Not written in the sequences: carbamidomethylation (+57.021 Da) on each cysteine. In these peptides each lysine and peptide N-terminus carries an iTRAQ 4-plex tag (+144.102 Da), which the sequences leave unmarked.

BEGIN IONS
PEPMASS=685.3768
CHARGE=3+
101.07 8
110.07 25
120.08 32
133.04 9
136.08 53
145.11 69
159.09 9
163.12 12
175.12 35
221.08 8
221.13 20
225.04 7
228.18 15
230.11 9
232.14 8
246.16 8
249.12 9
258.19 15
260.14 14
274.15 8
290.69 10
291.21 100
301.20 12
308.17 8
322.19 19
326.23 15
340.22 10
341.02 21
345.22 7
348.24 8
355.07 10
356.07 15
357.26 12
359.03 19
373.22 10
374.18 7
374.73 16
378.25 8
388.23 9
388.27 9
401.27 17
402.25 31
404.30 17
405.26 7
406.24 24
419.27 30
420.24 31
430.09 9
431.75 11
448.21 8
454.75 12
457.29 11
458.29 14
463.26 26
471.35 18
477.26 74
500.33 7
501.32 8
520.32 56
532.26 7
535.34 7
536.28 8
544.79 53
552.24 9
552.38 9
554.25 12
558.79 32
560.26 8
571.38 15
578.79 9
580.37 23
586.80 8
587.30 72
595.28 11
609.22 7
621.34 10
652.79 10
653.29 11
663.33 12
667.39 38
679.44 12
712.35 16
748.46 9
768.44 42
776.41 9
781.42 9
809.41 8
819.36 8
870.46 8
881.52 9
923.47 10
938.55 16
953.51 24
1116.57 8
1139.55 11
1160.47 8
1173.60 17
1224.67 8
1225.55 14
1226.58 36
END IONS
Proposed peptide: YKVCNYGLTFTQK - 99%
Monoisotopic mass: 2053.1032 Da; Mass error: +2.6 ppm; Matched intensity: 51%; Bonds covered: 12 of 12; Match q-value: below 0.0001; Source protein: Non-selective voltage-gated ion channel VDAC3 (Vdac3, Q60931); Protein positions: 62-74; Observed mass: 2053.109 Da
Assigned peaks:
291.21	y1
477.26	b5 2+
587.30	b7 2+
145.11	intact tag
520.32	y3
136.08	Imm-Y
768.44	y5
667.39	y4
558.79	b6 2+
120.08	Imm-F
402.25	y2-NH3
420.24	b4 2+
419.27	y2
953.51	b5
580.37	b2
221.13	internal TF-CO
401.27	y2-H2O
1173.60	b7
938.55	y7
679.44	b3
340.22	b3 2+
290.69	b2 2+
249.12	internal TF
881.52	y6
578.79	b7-NH3 2+
230.11	internal TQ
133.04	Imm-C(cam)
552.38	a2
809.41	b11-H2O 2+
308.17	b1
101.07	Imm-Q
1116.57	b6

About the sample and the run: The sample was obtained from Mus musculus. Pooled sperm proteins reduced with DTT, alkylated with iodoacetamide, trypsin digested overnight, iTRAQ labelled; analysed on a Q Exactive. The sample: material: sperm; itraq mix: Cmtm4 knockout and wild type. Proteins were proteolysed with trypsin. The data come from Q Exactive.